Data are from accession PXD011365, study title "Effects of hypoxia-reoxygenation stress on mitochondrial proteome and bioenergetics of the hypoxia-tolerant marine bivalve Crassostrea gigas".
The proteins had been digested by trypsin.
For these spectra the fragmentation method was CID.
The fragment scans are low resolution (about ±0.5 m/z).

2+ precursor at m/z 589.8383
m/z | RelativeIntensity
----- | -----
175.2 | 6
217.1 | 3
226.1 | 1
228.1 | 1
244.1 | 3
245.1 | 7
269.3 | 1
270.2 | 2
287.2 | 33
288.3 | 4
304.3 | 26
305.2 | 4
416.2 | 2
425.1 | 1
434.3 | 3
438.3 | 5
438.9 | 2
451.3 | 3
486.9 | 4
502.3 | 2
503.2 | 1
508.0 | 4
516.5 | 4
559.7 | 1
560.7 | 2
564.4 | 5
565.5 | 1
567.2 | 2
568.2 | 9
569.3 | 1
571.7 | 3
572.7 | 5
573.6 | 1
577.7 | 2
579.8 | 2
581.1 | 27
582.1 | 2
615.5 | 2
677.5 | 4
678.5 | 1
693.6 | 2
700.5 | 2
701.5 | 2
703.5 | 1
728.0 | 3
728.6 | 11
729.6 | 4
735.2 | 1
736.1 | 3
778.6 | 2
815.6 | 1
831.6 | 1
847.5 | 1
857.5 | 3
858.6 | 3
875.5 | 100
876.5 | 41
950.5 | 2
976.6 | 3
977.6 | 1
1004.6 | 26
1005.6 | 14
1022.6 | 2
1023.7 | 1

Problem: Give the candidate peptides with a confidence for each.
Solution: {"FRPTLIFER": "99%"}

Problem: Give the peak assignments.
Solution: 175.2: y1; 451.3: y3; 564.4: y4; 677.5: y5; 778.6: y6; 875.5: y7; 516.5: y8²⁺; 615.5: b5; 728.6: b6; 1004.6: b8; 434.3: y3-NH3; 287.2: b2-NH3; 700.5: a6; 304.3: y2 or b2; 581.1: precursor-H2O²⁺; 565.5: y4+i; 678.5: y5+i; 729.6: b6+i; 876.5: y7+i; 1005.6: b8+i

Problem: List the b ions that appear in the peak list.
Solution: b5, b6 and b8.

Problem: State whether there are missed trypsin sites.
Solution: None present.

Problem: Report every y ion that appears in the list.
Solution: y1, y3, y4, y5, y6, y7 and y8.